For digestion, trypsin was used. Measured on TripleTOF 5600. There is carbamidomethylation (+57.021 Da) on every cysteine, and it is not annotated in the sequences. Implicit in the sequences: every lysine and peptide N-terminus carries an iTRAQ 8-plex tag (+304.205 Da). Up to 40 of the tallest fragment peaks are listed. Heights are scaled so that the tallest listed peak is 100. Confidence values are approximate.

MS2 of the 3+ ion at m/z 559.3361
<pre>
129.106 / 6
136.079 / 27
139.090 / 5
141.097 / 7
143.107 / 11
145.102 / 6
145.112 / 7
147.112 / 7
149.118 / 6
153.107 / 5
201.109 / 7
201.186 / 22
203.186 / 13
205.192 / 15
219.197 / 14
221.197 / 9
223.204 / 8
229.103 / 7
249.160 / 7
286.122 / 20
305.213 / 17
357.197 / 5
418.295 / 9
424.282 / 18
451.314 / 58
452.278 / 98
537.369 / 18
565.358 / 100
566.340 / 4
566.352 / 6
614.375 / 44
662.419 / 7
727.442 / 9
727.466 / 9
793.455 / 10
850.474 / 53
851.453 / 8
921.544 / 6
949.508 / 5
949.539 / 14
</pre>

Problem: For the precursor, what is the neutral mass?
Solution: The value is 1674.986 Da, the product of (m/z − 1.00728) and 3.

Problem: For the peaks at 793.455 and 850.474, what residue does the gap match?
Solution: For a gap of 57.019, the match is glycine (G), with residue mass 57.021.

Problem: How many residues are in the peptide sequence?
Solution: Number of residues: 9.

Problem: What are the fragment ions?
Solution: 451.314 is y1, 614.375 is y2, 727.466 is y3, 452.278 is b1, 565.358 is b2, 662.419 is b3, 793.455 is b4, 850.474 is b5, 949.539 is b6, 424.282 is a1, 537.369 is a2, 921.544 is a6, 286.122 is int. PMG, 305.213 is tag ion

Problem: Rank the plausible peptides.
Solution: FLPMGVLYK (almost certain, 99%)

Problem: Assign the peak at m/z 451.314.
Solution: Ion y1 is the peak at m/z 451.314: the last residue (K), charge 1+.